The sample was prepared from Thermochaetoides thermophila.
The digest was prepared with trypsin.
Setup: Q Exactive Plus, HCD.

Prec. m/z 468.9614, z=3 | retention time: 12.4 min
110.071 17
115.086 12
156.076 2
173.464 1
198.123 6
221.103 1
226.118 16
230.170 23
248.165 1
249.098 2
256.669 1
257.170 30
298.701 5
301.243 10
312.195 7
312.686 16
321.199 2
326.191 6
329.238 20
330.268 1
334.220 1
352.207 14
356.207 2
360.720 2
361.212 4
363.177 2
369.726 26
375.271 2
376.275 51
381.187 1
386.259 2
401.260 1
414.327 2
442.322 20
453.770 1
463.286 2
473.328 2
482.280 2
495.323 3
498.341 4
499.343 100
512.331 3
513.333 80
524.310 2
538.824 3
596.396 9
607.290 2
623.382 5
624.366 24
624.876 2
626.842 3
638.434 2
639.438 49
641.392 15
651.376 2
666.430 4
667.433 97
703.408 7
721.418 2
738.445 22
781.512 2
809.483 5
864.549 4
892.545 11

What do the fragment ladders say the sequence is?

The 3+ precursor ion, m/z 468.9614, has neutral mass 1403.862 Da.

y series, read from the C-terminus, starting from water plus a proton (19.018):
y1 376.275: +357.257 = K(+229.16)
y2 513.333: +137.058 = H
y3 641.392: +128.059 = Q
y4 738.445: +97.053 = P
y5 809.483: +71.038 = A
From the final y ion to the full peptide (MH+): 595.39 = residues not identified by this step

Reading the b ions from the N-terminus, with a proton (1.007) as the start:
b1 329.238: +328.231 = V with the terminal +229.16
b2 442.322: +113.084 = L/I
b3 499.343: +57.021 = G
b4 596.396: +97.053 = P
b5 667.433: +71.037 = A
b7 892.545: +225.112 = a mass that would fit P + Q
From the final b ion to the full peptide (MH+, water subtracted): 494.31 = a mass that would fit H + K(+229.16)

Sequence matched: [+229.1629]-VLGPAPQHK[+229.1629] (theoretical mass 1403.865 Da). Caveat: nothing in these steps tells L from I.

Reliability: 0.99
Peaks accounted for:
Imm-H: 110.071
PQ-CO internal: 198.123
PQ internal: 226.118
whole tag: 230.170
y2++: 257.170
a1+: 301.243
y3-NH3++: 312.686
y3++: 321.199
b1+: 329.238
y4-NH3++: 361.212
PQH internal: 363.177
y4++: 369.726
y1+: 376.275
a2+: 414.327
b2+: 442.322
y6++: 453.770
precursor-NH3+++: 463.286
y7++: 482.280
y2-H2O+: 495.323
b3+: 499.343
y2+: 513.333
y8++: 538.824
b4+: 596.396
y3-H2O+: 623.382
y3-NH3+: 624.366
a5+: 639.438
y3+: 641.392
b5+: 667.433
y4-NH3+: 721.418
y4+: 738.445
y5+: 809.483
a7+: 864.549
b7+: 892.545